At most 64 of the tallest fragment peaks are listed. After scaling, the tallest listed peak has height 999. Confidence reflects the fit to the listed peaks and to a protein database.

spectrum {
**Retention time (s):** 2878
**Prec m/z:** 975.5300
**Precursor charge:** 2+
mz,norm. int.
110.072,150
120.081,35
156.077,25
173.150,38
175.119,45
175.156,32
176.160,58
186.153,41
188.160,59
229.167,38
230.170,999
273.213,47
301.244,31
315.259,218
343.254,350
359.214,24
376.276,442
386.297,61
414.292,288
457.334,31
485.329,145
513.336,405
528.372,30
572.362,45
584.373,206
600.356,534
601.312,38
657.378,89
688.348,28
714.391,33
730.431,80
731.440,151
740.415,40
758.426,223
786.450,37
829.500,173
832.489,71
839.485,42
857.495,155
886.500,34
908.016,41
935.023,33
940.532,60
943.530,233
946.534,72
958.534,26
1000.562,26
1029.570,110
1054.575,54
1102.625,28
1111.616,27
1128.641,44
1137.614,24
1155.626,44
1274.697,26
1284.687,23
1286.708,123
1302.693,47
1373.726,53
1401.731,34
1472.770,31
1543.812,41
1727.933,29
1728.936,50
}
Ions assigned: 376.276 y1 +K[TMT6plex]; 513.336 y2 +H; 584.373 y3 +A; 731.440 y4 +F; 832.489 y5 +T; 946.534 y6 +N; 343.254 b1 +[TMT6plex]-L; 414.292 b2 +A; 485.329 b3 +A; 600.356 b4 +D; 657.378 b5 +G; 758.426 b6 +T; 857.495 b7 +V; 1029.570 y7-CH4SO; 1128.641 y8-CH4SO; 1286.708 y10-CH4SO; 1401.731 y11-CH4SO; 1472.770 y12-CH4SO; 1543.812 y13-CH4SO; 740.415 b6-H2O; 839.485 b7-H2O; 940.532 b8-CH4SO; 1054.575 b9-CH4SO; 1155.626 b10-CH4SO; 1302.693 b11-CH4SO; 1373.726 b12-CH4SO; 315.259 a1; 386.297 a2; 457.334 a3; 572.362 a4; 730.431 a6; 829.500 a7; 943.530 precursor-CH4SO++; 110.072 imm H; 120.081 imm F; 230.170 cleaved tag
Shortlist: {"[TMT6plex]-LAADGTVM[Oxidation]NTFAHK[TMT6plex]": 0.99}
Mods: a TMT 6/10/11-plex tag on the N-terminus, oxidation on M8 and a TMT 6/10/11-plex tag on K14
Error: +0.4 ppm
Explained intensity: 86%
From protein: Heat shock protein beta-7 (Hspb7, P35385)
Position in protein: 111-124

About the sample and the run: The biological material was derived from Mus musculus. Recorded for this sample: material: skeletal muscle. Enzyme: trypsin. MS instrument: Q Exactive HF.